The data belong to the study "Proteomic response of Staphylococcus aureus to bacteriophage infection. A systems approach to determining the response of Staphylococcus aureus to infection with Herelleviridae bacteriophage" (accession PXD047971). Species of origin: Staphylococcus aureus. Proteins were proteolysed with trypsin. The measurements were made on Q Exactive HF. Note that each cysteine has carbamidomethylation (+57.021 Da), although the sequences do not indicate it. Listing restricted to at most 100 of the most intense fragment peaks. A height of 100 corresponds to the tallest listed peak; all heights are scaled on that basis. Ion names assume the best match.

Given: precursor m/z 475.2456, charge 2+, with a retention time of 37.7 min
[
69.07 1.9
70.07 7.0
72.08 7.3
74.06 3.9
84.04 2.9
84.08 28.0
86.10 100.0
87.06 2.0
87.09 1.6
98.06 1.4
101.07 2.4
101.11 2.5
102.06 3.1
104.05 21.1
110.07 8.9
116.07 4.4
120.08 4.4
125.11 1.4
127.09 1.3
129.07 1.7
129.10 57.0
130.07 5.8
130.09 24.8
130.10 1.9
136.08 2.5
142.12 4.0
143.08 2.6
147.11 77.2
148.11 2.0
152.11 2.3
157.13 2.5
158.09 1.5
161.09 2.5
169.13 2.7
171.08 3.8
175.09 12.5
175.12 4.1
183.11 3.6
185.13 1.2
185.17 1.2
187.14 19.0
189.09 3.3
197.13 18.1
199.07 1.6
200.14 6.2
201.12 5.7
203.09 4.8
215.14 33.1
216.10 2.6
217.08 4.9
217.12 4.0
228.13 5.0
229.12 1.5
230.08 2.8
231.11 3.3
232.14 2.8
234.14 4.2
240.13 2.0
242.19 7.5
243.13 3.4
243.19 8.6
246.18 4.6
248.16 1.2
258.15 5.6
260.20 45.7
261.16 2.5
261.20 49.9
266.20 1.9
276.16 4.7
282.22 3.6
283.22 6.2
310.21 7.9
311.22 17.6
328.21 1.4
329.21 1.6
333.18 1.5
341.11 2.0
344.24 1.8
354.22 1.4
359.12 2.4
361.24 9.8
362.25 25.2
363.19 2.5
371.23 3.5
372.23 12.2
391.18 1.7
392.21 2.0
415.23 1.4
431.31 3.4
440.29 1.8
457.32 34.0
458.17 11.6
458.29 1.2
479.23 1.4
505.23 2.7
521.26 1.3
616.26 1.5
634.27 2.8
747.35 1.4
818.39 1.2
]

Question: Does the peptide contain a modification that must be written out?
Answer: Modifications to report: none.

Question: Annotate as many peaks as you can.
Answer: 147.11 -> y1 +K, 248.16 -> y2 +T, 392.21 -> y4 +SG, 521.26 -> y5 +E, 217.08 -> b2 +TD, 129.10 -> y1-H2O, 130.09 -> y1-NH3, 199.07 -> b2-H2O, 74.06 -> a1, 189.09 -> a2, 72.08 -> immonium V, 84.04 -> immonium E-H2O, 84.08 -> immonium K-NH3, 86.10 -> immonium L/I, 101.11 -> immonium K, 102.06 -> immonium E

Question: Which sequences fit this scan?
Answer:
* TDVIESGTK 95%

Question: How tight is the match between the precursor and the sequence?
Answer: With a calculated m/z of 475.2455, the error comes to +0.3 ppm.

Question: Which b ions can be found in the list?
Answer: b2.